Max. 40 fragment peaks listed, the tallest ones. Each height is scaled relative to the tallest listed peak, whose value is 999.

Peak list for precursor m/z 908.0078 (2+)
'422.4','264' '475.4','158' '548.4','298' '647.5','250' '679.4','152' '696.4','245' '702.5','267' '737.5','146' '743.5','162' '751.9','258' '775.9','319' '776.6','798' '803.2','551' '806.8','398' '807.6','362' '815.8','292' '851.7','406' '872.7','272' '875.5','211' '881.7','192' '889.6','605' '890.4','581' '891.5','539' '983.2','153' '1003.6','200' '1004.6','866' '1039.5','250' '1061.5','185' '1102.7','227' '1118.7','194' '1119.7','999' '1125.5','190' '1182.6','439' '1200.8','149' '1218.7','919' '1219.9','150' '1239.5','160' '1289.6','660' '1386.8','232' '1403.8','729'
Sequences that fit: {"IAQVNAVDLDEVLNR[Label:13C(6)15N(4)]K[Label:13C(6)15N(2)]": 0.99}
Modifications: a heavy SILAC label on R15 and a heavy SILAC label on K16; Chemical formula: C65[13C]12H133N17[15N]6O26; Precursor mass error: -0.3 ppm; Bonds covered: 10 of 15; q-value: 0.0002; Source protein: Probable manganese-dependent inorganic pyrophosphatase (ppaC, P65752); Organism: Staphylococcus aureus; Order not fixed by the main ion series: A2-Q3, L9-D10, L13-K16
Ions assigned: y9+ at 1119.7, y10+ at 1218.7, y8+ at 1004.6, y6+ at 776.6, y12+ at 1403.8, y11+ at 1289.6, y15++ at 851.7, y4+ at 548.4, y12++ at 702.5, y13++ at 751.9, b10+ at 1039.5, y5+ at 647.5, b7+ at 696.4, y12-NH3+ at 1386.8, y9-NH3+ at 1102.7, b7-NH3+ at 679.4, y10+ 13C at 1219.9, y10-H2O+ at 1200.8

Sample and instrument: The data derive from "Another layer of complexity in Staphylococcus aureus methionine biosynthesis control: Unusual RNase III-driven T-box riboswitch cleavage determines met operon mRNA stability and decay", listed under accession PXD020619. Source organism: Staphylococcus aureus subsp. aureus str. Newman. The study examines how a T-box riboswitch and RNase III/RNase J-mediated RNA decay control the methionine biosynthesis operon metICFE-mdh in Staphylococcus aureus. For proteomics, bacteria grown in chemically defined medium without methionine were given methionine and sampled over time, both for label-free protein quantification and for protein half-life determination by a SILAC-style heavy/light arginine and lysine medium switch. Proteolysis was carried out with trypsin. Fragment m/z values are accurate only to about 0.5.